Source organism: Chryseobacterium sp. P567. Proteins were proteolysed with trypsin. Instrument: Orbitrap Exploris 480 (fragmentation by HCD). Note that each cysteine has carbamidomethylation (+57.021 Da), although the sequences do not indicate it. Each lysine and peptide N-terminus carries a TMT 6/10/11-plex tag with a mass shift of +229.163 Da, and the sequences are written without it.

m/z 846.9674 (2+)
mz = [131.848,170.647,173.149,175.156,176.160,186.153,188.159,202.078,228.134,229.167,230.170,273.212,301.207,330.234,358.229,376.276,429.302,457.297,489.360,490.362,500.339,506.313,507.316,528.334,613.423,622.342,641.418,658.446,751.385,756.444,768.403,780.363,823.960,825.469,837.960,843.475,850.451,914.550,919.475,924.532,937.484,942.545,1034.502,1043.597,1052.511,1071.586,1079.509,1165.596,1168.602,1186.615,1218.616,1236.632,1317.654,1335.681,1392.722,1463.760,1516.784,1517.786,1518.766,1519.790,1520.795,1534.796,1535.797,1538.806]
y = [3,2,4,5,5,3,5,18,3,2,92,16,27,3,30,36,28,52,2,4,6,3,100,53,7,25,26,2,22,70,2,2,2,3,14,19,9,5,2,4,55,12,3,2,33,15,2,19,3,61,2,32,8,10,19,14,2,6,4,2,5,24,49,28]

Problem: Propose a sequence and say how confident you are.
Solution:
1. AGVAIDSVEDMK	99%

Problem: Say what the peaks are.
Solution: y1 (376.276) | y2 (507.316) | y3 (622.342) | y4 (751.385) | y5 (850.451) | y6 (937.484) | y7 (1052.511) | y8 (1165.596) | y9 (1236.632) | y11 (1392.722) | b1 (301.207) | b2 (358.229) | b3 (457.297) | b4 (528.334) | b5 (641.418) | b6 (756.444) | b7 (843.475) | b8 (942.545) | b9 (1071.586) | b10 (1186.615) | b11 (1317.654) | y6-H2O (919.475) | y7-H2O (1034.502) | y9-H2O (1218.616) | b7-H2O (825.469) | b8-H2O (924.532) | b10-H2O (1168.602) | a1 (273.212) | a2 (330.234) | a3 (429.302) | a4 (500.339) | a5 (613.423) | a8 (914.550) | a9 (1043.597) | precursor-H2O++ (837.960) | int. GVA (228.134) | whole tag (230.170)

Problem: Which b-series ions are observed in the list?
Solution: b1, b2, b3, b4, b5, b6, b7, b8, b9, b10 and b11.

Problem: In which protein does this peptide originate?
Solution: methylmalonyl-CoA mutase (EG352_13895, A0AAD0YUW3, Chryseobacterium indologenes), residues 124 to 135 (other genes whose proteins hold it: 4).